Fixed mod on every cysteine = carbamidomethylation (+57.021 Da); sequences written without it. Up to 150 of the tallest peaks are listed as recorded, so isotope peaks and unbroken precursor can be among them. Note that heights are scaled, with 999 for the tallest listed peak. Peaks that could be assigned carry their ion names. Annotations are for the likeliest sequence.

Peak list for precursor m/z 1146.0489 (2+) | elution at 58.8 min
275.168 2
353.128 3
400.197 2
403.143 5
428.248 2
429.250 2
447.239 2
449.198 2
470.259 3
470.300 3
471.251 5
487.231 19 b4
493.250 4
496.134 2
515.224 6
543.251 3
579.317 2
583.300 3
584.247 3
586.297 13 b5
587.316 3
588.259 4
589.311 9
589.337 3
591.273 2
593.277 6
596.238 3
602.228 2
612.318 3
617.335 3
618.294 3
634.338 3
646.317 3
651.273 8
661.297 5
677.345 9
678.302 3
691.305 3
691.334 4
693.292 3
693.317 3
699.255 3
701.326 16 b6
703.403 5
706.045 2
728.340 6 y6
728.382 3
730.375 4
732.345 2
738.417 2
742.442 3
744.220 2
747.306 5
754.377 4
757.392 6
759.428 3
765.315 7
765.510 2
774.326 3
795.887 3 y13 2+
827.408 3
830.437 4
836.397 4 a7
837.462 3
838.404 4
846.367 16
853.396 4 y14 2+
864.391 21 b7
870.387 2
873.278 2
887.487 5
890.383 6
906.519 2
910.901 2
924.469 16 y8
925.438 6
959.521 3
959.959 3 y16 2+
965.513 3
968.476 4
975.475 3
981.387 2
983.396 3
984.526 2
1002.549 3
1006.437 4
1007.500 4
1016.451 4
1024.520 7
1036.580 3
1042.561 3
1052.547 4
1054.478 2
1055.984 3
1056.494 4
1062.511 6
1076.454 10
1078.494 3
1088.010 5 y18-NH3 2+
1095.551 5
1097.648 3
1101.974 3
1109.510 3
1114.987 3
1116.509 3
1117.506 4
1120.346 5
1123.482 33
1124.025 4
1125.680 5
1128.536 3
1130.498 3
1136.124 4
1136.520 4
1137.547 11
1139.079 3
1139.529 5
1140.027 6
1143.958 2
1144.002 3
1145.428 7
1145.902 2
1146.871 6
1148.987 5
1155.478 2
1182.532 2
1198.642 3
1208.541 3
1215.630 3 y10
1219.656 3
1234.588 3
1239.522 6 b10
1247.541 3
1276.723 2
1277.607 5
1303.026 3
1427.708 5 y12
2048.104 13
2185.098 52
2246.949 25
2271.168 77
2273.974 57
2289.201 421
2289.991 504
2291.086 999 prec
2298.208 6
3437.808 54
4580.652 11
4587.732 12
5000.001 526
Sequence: VSWNVDYPDYKPVEYTTSK, probability 0.90
PTMs: none; Molecular formula: C106H151N23O34; Mass error: +1.7 ppm; Explained intensity: 33%; Bonds covered: 9 of 18; Observed mass: 2290.083 Da; Stretches of unproven order: V1-W3, P8-D9, P12-V13, E14-K19

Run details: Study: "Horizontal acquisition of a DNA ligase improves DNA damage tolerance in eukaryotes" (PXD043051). organism=Adineta vaga. Proteolytic enzyme: trypsin. Data were collected on timsTOF Pro.